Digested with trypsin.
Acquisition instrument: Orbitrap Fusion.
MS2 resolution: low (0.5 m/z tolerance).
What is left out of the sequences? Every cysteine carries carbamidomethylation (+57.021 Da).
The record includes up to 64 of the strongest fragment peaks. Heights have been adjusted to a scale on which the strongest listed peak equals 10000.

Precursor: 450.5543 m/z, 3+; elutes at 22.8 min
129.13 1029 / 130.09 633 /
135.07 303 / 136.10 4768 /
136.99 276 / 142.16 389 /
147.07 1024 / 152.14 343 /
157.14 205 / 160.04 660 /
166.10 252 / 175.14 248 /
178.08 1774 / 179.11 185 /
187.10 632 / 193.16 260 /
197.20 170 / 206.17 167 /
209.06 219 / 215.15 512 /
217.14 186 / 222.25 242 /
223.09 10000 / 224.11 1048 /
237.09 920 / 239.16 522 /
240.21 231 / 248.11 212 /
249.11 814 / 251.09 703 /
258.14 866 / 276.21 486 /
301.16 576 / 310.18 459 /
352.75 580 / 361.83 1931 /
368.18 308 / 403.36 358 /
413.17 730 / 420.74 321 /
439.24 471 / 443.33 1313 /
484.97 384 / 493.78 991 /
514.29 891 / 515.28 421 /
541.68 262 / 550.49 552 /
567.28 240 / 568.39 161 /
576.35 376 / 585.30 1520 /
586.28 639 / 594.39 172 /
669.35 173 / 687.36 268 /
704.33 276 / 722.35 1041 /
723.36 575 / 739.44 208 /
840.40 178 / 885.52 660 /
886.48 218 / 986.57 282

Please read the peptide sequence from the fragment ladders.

Neutral precursor mass: 1348.641 Da, from m/z 450.5543 at charge 3+.

Reading the y ions from the C-terminus, with water plus a proton (19.018) as the start:
y1 147.07: +128.05 = K/Q
y2 276.21: +129.14 = E
y3 413.17: +136.96 = H
y4 514.29: +101.12 = T
y5 585.30: +71.01 = A
y6 722.35: +137.05 = H
y7 885.52: +163.17 = Y
y8 986.57: +101.05 = T
Gap between the last y ion and the whole peptide (MH+): 363.08 = an unread stretch

So far the sequence reads <363.08>TYHATHE(K/Q), with masses in place of the unread parts.

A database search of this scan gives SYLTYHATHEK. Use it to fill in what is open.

The gap of 363.08 is SYL, calculated 363.179.
Total: 1348.641 Da calculated, 1348.641 Da from the precursor.

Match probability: 0.99
Ion assignments: y1 at 147.07; y2 at 276.21; y3 at 413.17; y4 at 514.29; y5 at 585.30; y6 at 722.35; y6++ at 361.83; y7 at 885.52; y7++ at 443.33; y8 at 986.57; y8++ at 493.78; y9++ at 550.49; b2 at 251.09; y1-H2O at 129.13; y2-H2O at 258.14; y5-H2O at 567.28; y6-H2O at 704.33; a2 at 223.09; imm Y at 136.10; y5 isotope at 586.28; y6 isotope at 723.36; y7 isotope at 886.48